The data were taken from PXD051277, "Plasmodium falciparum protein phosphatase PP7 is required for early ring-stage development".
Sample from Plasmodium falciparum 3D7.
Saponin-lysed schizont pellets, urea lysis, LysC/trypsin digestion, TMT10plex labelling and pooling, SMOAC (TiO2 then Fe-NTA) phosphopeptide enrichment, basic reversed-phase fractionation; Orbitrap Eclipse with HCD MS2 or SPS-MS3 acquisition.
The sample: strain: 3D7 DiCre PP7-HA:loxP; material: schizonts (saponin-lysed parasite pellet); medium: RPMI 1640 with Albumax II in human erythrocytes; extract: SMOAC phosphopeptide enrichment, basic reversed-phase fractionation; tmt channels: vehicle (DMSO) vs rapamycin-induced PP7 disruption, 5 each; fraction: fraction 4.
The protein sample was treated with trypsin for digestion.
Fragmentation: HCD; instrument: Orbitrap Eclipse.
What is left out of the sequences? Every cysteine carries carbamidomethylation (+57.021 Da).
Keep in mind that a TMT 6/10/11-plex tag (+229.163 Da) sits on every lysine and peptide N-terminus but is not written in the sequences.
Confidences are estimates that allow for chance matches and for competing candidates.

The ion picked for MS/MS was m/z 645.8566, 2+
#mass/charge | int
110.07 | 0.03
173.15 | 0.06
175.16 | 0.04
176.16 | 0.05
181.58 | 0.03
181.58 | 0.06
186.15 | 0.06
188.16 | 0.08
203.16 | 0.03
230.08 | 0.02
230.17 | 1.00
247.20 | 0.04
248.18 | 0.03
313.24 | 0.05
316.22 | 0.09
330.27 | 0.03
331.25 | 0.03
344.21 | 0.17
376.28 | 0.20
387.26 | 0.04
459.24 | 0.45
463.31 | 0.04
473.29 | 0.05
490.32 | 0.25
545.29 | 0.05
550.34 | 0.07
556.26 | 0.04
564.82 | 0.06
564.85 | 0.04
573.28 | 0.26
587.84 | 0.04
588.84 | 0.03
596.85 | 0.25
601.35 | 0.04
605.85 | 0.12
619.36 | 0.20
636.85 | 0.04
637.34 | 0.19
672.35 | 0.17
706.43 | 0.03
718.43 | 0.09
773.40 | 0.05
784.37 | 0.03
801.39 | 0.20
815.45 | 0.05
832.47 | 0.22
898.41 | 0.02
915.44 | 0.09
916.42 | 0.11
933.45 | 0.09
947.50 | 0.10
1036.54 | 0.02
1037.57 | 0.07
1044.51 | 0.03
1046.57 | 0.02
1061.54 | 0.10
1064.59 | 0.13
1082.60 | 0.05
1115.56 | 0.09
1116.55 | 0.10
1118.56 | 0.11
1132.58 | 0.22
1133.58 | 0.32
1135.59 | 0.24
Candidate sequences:
- NDNVENK [firm, 99%]
Modifications: only the fixed ones
Elemental formula: C48[13C]8H93N13[15N]2O19
Calculated mass: 1289.6981 Da
Backbone bonds with an ion: 6 of 6
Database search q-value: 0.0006
From protein: Plasmepsin V (PMV, Q8I6Z5)
Position in protein: 61-67
Organism: Plasmodium falciparum
Order not fixed by the main ion series: none
Peak identities: y1 at 376.28, y2 at 490.32, y3 at 619.36, y4 at 718.43, y5 at 832.47, y6 at 947.50, b1 at 344.21, b2 at 459.24, b3 at 573.28, b4 at 672.35, b5 at 801.39, b6 at 915.44, y2-NH3 at 473.29, y3-H2O at 601.35, y5-NH3 at 815.45, b3-NH3 at 556.26, b5-NH3 at 784.37, b6-NH3 at 898.41, a1 at 316.22, a3 at 545.29, a5 at 773.40, precursor-H2O++ at 636.85, precursor-NH3++ at 637.34, internal-DN at 230.08, whole tag at 230.17